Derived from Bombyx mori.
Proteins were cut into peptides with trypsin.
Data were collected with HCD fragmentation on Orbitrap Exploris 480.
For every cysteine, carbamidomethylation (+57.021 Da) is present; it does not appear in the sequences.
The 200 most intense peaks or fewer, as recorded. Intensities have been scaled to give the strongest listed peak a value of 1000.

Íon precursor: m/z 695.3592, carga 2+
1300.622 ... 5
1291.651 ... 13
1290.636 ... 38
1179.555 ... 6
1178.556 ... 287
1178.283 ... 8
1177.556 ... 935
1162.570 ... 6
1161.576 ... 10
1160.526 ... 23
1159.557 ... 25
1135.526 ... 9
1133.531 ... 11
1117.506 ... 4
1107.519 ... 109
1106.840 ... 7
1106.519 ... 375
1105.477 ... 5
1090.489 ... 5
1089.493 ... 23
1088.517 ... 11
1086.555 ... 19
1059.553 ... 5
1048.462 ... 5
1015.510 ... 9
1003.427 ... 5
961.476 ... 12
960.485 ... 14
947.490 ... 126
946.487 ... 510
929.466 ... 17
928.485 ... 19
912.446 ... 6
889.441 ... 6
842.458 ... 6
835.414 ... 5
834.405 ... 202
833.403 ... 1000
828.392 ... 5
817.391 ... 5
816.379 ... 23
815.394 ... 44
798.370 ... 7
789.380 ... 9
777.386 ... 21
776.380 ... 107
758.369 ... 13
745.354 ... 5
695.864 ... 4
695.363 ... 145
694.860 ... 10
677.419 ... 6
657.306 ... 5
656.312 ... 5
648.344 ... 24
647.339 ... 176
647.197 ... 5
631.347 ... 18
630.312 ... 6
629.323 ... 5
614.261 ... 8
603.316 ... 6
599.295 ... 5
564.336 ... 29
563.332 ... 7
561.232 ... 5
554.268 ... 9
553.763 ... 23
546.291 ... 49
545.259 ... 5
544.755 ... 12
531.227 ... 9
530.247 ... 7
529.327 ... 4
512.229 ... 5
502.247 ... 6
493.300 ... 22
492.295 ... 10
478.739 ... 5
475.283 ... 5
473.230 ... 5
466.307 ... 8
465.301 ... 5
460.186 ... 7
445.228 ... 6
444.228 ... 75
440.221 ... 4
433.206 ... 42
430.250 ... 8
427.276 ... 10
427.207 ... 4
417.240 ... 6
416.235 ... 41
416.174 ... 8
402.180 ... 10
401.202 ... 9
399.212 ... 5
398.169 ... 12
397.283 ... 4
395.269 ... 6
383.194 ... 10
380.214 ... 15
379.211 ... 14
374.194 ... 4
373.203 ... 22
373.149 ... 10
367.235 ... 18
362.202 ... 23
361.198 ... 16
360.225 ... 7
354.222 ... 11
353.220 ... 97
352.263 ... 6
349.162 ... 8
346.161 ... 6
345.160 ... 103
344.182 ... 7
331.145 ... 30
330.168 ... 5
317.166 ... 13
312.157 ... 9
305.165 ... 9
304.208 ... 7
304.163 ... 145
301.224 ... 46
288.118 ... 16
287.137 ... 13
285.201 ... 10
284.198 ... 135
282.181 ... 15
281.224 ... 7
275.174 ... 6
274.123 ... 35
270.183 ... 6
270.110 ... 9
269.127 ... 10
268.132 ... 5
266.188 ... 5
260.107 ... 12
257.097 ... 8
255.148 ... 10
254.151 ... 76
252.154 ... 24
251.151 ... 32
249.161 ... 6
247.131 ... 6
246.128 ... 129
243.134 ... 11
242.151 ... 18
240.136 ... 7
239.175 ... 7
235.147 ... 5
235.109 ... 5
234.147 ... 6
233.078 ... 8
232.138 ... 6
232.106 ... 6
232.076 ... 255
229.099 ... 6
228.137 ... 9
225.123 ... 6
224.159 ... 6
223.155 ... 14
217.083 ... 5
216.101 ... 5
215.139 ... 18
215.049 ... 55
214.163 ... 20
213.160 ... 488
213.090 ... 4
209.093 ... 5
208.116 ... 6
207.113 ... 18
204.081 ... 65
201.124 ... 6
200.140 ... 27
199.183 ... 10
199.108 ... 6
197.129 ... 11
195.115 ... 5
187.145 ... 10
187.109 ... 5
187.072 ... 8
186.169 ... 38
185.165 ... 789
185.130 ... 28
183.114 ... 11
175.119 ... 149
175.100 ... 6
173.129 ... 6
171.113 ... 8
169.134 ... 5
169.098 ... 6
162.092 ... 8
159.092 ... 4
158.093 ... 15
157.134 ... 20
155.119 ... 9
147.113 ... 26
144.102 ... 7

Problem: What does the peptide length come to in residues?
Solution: Residues: 12.

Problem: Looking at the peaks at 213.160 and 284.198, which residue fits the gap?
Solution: It works out to 71.038, which fits alanine (A) (residue mass 71.037).

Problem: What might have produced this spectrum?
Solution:
1) VIACIGETLEER: firm

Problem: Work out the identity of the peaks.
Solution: 833.403 (y7), 1177.556 (y10), 185.165 (a2), 946.487 (y8), 213.160 (b2), 1106.519 (y9), 1178.556 (y10 M+1), 232.076 (AC internal), 834.405 (y7 M+1), 647.339 (y5), 175.119 (y1), 304.163 (y2), 695.363 (precursor(2+)), 284.198 (b3), 246.128 (CI-CO internal), 947.490 (y8 M+1), 1107.519 (y9 M+1), 776.380 (y6), 345.160 (IAC internal), 444.228 (b4), 204.081 (AC-CO internal), 546.291 (y4), 815.394 (y7-H2O), 433.206 (y3), 416.235 (a4), 1290.636 (y11), 186.169 (a2 M+1), 274.123 (CI internal), 331.145 (CIG internal), 185.130 (IA internal), 648.344 (y5 M+1), 553.763 (y9(2+)), 1160.526 (y10-NH3), 1089.493 (y9-NH3), 816.379 (y7-NH3), 777.386 (y6 M+1), 157.134 (IA-CO internal), 214.163 (b2 M+1), 928.485 (y8-H2O), 1086.555 (b10), 215.139 (TL internal), 929.466 (y8-NH3), 288.118 (GET internal), 158.093 (y1-NH3), 758.369 (y6-H2O), 1291.651 (y11 M+1), 287.137 (y2-NH3), 544.755 (y9-H2O(2+)), 1088.517 (y9-H2O), 197.129 (TL-H2O internal), 243.134 (LE internal), 402.180 (ACIG internal), 285.201 (b3 M+1), 187.145 (TL-CO internal), 401.202 (IGET internal), 270.110 (GET-H2O internal), 554.268 (y9(2+) M+1), 305.165 (y2 M+1), 233.078 (AC internal M+1), 187.072 (GE internal), 171.113 (IG internal), 344.182 (ETL internal), 460.186 (CIGE internal), 346.161 (IAC internal M+1), 247.131 (CI-CO internal M+1), 445.228 (b4 M+1), 225.123 (LE-H2O internal), 417.240 (a4 M+1), 1179.555 (y10 M+2), 630.312 (y5-NH3), 1090.489 (y9-NH3 M+1), 266.188 (b3-H2O), 629.323 (y5-H2O), 835.414 (y7 M+2), 545.259 (y9-H2O(2+) M+1), 695.864 (precursor(2+) M+1)